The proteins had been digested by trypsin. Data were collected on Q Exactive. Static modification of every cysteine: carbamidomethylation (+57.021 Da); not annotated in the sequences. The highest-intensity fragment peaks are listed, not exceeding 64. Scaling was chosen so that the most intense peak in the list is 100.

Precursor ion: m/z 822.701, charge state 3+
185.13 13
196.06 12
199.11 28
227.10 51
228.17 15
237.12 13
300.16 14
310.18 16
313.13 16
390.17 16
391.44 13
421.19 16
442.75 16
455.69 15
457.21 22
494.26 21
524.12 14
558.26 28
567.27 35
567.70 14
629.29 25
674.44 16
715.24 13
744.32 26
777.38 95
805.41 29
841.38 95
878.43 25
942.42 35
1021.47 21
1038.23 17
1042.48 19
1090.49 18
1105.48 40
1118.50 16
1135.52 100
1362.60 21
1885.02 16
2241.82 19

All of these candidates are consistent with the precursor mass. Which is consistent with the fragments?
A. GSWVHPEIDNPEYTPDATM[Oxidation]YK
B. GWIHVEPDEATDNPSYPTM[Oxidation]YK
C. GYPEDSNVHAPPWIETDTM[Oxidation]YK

A, that is, GSWVHPEIDNPEYTPDATM[Oxidation]YK. b and y ions matched: 12 for A, 3 for B and 3 for C.

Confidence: high
Fragment annotation: b10 1135.52, y7-CH4SO 777.38, y7 841.38, PE internal 227.10, y9 1105.48, y8 942.42, b5 567.27, y4 558.26, TP internal 199.11, y6 744.32, y8-CH4SO 878.43, y5 629.29, y3 457.21, y4-CH4SO 494.26, b9 1021.47, b3-H2O 313.13, y2 310.18, y7^2 421.19, PEY internal 390.17